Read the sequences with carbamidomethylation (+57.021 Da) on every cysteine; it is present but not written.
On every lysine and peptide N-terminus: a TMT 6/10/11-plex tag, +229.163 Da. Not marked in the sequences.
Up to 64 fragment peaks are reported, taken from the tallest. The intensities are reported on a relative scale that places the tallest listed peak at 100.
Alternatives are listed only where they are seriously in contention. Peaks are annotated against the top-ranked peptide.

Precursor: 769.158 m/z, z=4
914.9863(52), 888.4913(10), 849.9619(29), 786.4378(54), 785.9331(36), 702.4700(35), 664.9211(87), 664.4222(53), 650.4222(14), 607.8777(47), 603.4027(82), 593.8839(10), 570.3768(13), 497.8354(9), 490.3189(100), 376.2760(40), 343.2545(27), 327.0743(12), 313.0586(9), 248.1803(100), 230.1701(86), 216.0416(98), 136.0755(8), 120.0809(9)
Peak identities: nothing assigned
Candidate: no confident match
Precursor neutral mass: 3072.603 Da

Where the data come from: Organism(s): Homo sapiens. For digestion, trypsin was used. Setup: Q Exactive, HCD.